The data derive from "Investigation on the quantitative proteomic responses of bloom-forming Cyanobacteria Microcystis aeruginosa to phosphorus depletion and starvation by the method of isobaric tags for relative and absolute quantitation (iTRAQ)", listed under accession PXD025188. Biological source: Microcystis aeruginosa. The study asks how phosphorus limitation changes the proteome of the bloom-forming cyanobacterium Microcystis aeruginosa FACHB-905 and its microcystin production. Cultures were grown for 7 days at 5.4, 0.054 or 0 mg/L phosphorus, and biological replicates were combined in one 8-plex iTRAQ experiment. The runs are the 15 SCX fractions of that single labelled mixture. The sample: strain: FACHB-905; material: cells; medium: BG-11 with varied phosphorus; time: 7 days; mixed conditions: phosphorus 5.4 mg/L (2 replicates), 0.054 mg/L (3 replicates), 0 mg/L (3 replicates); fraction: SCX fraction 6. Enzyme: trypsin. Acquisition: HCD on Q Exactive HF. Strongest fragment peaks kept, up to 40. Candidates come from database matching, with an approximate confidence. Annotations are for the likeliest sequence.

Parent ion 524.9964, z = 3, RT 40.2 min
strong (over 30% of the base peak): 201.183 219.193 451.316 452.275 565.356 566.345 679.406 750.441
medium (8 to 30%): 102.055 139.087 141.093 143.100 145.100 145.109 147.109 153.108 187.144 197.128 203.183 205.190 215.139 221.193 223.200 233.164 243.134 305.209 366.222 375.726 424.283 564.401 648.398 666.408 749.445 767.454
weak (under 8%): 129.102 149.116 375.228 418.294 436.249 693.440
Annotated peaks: y1 (451.316), y2 (564.401), y3 (693.440), b1 (452.275), b2 (565.356), b3 (666.408), b4 (767.454), b3-18 (648.398), b4-18 (749.445), a1 (424.283), immonium E (102.055), whole tag (305.209)
Suggested sequence: [iTRAQ8plex]-FLTTLEIK[iTRAQ8plex], probability 99%
Modifications: an iTRAQ 8-plex tag on the N-terminus and an iTRAQ 8-plex tag on K8
Explained intensity: 43%
Backbone bonds with an ion: 7 of 7
Species: Microcystis aeruginosa
Order not shown by the fragments: none